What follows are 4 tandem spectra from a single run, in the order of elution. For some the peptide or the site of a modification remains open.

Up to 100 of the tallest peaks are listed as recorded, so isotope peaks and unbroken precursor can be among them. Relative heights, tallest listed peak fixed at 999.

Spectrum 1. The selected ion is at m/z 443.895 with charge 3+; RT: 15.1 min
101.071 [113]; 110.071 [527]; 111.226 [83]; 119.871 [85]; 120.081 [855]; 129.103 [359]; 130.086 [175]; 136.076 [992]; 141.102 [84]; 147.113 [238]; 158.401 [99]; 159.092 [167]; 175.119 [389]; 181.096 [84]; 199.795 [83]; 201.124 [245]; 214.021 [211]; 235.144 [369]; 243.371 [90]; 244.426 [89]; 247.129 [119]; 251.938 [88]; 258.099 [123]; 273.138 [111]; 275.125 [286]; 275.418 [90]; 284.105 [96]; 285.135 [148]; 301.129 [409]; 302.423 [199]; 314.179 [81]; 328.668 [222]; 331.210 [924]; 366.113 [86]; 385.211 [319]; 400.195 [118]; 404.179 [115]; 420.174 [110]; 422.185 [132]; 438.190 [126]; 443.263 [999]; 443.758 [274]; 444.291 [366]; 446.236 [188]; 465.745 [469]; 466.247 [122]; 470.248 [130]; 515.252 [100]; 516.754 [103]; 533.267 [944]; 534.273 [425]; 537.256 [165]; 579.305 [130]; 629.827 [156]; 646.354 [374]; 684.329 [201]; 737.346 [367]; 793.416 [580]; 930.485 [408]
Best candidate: VYHHFISDGVR (99%)
Annotated peaks: 110.071 (imm. H), 120.081 (imm. F), 136.076 (imm. Y), 175.119 (y1), 201.124 (int IS), 235.144 (a2), 247.129 (int HH-CO), 275.125 (int HH), 285.135 (int HF), 301.129 (int YH), 314.179 (y3-NH3), 331.210 (y3), 400.195 (b3), 438.190 (int YHH), 446.236 (y4), 465.745 (y8^2), 466.247 (y8^2 isotope), 515.252 (y5-H2O), 533.267 (y5), 534.273 (y5 isotope), 537.256 (b4), 646.354 (y6), 684.329 (b5), 793.416 (y7), 930.485 (y8)

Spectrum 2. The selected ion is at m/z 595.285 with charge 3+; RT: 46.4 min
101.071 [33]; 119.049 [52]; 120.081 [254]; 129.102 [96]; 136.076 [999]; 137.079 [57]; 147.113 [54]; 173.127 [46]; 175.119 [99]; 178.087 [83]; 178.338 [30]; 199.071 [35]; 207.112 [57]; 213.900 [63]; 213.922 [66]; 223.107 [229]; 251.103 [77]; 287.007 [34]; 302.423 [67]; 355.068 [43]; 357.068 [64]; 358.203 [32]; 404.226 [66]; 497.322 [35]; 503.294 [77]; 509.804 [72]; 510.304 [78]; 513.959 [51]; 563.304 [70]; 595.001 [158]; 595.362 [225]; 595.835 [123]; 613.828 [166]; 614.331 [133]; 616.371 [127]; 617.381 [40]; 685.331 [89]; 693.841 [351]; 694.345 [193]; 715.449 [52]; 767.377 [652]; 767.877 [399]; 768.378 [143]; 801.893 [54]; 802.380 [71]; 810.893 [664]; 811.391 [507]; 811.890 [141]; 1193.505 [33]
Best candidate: YSFC(+57.02)TDH(+57.02)TVLVQTR (65%) or YSFC(+57.02)TD(+57.02)HTVLVQTR (10%)
Annotated peaks, assuming the first: 101.071 (imm. Q), 120.081 (imm. F), 136.076 (imm. Y), 137.079 (imm. Y isotope), 175.119 (y1), 223.107 (a2), 251.103 (b2), 404.226 (y3), 503.294 (y4), 563.304 (y9^2), 613.828 (y10^2), 614.331 (y10^2 isotope), 685.331 (y11-NH3^2), 693.841 (y11^2), 694.345 (y11^2 isotope), 715.449 (y6), 767.377 (y12^2), 767.877 (y12^2 isotope), 768.378 (y12^2 2nd isotope), 801.893 (y13-H2O^2), 802.380 (y13-NH3^2), 810.893 (y13^2), 811.391 (y13^2 isotope), 811.890 (y13^2 2nd isotope)

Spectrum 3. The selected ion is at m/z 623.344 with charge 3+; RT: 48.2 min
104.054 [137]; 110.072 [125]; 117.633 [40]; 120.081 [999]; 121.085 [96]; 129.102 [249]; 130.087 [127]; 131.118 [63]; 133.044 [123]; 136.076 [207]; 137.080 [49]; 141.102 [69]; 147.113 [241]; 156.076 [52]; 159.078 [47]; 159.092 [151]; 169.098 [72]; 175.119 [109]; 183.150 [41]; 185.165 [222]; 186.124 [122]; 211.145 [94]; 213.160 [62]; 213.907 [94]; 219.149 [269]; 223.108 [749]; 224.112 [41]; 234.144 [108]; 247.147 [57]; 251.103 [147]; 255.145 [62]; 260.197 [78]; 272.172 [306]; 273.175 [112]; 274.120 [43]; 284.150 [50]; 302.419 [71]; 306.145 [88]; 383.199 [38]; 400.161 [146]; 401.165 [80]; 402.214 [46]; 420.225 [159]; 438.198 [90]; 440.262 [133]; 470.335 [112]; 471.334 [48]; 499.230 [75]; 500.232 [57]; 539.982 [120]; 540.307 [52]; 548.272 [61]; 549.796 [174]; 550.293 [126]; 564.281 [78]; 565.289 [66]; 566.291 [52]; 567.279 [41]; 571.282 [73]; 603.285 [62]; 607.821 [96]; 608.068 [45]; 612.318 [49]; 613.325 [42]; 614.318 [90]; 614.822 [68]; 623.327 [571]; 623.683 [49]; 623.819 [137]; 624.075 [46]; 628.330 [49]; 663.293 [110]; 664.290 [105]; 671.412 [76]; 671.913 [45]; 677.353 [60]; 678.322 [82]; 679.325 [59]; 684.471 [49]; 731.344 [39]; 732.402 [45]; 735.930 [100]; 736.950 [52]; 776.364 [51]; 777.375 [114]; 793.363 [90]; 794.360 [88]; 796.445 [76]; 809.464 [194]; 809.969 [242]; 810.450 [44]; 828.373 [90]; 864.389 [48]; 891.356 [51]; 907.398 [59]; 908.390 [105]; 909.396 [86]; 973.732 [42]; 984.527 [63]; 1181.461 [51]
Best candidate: SYFEKSK(+57.02)EQLTPLIK (35%) or SYFEK(+57.02)SKEQLTPLIK (35%)
Annotated peaks, assuming the first: 120.081 (imm. F), 121.085 (imm. F isotope), 129.102 (y1-H2O), 130.087 (y1-NH3), 136.076 (imm. Y), 137.080 (imm. Y isotope), 147.113 (y1), 223.108 (a2), 224.112 (a2 isotope), 251.103 (b2), 260.197 (y2), 470.335 (y4), 539.982 (y13^3), 671.412 (y11^2), 671.913 (y11^2 isotope), 684.471 (y6), 735.930 (y12^2), 809.464 (y13^2), 809.969 (y13^2 isotope)

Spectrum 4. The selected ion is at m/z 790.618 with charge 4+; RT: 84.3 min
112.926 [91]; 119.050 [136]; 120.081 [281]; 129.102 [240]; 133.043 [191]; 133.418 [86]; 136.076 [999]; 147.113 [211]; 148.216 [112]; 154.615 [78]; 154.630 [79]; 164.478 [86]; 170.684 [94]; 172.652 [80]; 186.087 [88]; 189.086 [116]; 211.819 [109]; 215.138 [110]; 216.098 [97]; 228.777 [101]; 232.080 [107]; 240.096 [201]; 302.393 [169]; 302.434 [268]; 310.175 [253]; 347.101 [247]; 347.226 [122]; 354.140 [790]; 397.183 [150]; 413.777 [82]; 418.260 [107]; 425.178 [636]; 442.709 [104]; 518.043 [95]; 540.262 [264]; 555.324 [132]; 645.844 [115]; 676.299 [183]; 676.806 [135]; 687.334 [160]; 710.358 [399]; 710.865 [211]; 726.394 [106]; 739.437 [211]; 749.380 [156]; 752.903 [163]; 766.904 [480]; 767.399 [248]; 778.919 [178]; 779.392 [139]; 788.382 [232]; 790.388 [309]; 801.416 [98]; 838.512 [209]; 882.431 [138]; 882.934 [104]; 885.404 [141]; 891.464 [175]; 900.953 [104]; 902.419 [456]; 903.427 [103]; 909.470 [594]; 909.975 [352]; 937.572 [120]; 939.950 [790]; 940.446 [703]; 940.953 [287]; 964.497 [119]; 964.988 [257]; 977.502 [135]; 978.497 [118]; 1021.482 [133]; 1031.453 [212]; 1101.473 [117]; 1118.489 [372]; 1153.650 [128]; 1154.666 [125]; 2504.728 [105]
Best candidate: K(+57.02)ELSSFIDKGQELC(+57.02)ADYSENTFTEYK (50%) or KE(+57.02)LSSFIDKGQELC(+57.02)ADYSENTFTEYK (20%)
Annotated peaks, assuming the first: 120.081 (imm. F), 129.102 (y1-H2O), 133.043 (imm. C(cam)), 136.076 (imm. Y), 147.113 (y1), 186.087 (int GQ), 216.098 (int NT), 310.175 (y2), 347.101 (int C(+57.02)AD), 442.709 (y7-H2O^2), 540.262 (y4), 645.844 (b11^2), 687.334 (y5), 710.358 (b12^2), 710.865 (b12^2 isotope), 749.380 (b6), 766.904 (b13^2), 767.399 (b13^2 isotope), 788.382 (y6), 882.431 (b15^2), 882.934 (b15^2 isotope), 885.404 (y7-NH3), 902.419 (y7), 903.427 (y7 isotope), 939.950 (b16^2), 940.446 (b16^2 isotope), 940.953 (b16^2 2nd isotope), 977.502 (b8), 978.497 (b8 isotope), 1021.482 (b17^2), 1031.453 (y8), 1101.473 (y9-NH3), 1118.489 (y9)

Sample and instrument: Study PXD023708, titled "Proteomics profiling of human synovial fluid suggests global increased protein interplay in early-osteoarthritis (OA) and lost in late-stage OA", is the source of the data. The sample was taken from Homo sapiens. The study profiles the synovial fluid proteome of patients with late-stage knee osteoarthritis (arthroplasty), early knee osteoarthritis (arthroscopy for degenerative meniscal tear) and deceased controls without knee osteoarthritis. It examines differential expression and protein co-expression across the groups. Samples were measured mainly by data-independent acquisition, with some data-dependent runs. Conditions of this sample: material: synovial fluid; clinical group: knee osteoarthritis. Digestion of the proteins employed trypsin. Fragmentation by HCD; spectra measured on Q Exactive HF-X.